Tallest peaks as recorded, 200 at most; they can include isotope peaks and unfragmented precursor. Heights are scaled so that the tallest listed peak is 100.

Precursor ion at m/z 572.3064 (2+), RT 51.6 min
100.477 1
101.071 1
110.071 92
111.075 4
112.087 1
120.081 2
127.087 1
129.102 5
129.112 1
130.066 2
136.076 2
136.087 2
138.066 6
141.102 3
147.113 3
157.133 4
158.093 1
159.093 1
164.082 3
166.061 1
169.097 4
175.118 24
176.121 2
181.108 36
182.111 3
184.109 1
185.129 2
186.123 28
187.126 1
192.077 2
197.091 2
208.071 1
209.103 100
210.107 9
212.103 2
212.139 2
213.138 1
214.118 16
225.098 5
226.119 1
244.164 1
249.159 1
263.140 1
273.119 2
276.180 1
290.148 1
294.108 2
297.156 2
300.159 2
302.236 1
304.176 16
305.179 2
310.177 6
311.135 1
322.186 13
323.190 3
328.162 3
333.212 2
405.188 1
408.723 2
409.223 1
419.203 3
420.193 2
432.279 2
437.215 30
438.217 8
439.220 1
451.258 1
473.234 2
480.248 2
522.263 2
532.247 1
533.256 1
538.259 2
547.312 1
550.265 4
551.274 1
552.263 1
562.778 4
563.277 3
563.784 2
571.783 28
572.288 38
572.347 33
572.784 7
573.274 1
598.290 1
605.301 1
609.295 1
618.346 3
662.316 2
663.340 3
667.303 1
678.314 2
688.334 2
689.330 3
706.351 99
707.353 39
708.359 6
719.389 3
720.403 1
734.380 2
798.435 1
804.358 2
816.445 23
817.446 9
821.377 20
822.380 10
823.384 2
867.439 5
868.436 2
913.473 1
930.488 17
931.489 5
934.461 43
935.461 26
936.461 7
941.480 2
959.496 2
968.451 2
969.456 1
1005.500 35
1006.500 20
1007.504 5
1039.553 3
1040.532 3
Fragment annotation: a2 at 186.12, y8 at 816.45, y9 at 930.49, b2 at 214.12, y8 13C at 817.45, y1-18 at 129.10, y9 13C at 931.49, y1 at 147.11, y7 at 719.39, y6 at 618.35, b3 at 328.16, y3 at 333.21, y4 at 432.28, y8^2 at 408.72, b2-17 at 197.09, y8-18 at 798.44, a2 13C at 187.13, y9-17 at 913.47, y5 at 547.31, b3-17 at 311.14, y8^2 13C at 409.22
Sequence: NVNPTADVSVK
Confidence: probable, 90%
Runners-up: -
PTMs: none
Elemental formula: C48H82N14O18
Bond coverage: 8 of 10
Residues the ladder does not order: N1-V2, S9-V10
Further peaks fit a co-eluting peptide: HAIDPATFDR (2+, m/z 571.78): y1 at 175.12, b2 at 209.10, y2 at 290.15, b3 at 322.19, b4 at 437.22, y4 at 538.26, b6 at 605.30, y5 at 609.30, b7 at 706.35, y7 at 821.38, y8 at 934.46, b9 at 968.45, y9 at 1005.50

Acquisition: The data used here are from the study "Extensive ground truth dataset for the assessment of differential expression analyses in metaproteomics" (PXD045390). Proteins were proteolysed with trypsin. Acquisition details: instrument Orbitrap Exploris 480, fragmentation HCD.